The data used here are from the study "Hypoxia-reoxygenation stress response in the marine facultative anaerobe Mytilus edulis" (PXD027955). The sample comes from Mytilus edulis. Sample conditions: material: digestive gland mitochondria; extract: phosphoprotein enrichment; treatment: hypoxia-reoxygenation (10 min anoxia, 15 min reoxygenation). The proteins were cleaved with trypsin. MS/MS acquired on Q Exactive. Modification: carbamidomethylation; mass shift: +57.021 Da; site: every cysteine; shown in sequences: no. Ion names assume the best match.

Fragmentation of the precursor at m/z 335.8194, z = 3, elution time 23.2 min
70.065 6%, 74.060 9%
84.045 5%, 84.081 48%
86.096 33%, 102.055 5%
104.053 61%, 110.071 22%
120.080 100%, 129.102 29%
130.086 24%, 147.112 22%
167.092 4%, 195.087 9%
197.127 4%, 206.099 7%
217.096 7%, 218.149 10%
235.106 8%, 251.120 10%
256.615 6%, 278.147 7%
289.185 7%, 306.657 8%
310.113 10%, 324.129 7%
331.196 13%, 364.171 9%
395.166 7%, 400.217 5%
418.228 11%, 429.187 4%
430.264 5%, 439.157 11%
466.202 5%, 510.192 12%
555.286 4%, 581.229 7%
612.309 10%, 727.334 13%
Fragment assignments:
147.112  y1 +K
74.060  y1++
218.149  y2 +A
289.185  y3 +A
418.228  y4 +E
555.286  y5 +H
278.147  y5++
612.309  y6 +G
306.657  y6++
727.334  y7 +D
364.171  y7++
129.102  y1-H2O
130.086  y1-NH3
400.217  y4-H2O
429.187  y8-NH3++
251.120  a2
167.092  int GH-CO
195.087  int GH
310.113  int DGH
324.129  int GHE
395.166  int GHEA
439.157  int DGHE
84.045  imm(E-H2O)
84.081  imm(K-NH3)
102.055  imm(E)
104.053  imm(M)
110.071  imm(H)
120.080  imm(F)
Top hit: MFDGHEAAK (99%)
Monoisotopic mass: 1004.4386 Da
Cleavages seen: 7 of 8
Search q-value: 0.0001
Protein match: AUH (MEDL_12430, A0A8S3QPT5)
Location: 282-290
Protein's organism: Mytilus edulis
Residues the ladder does not order: M1-F2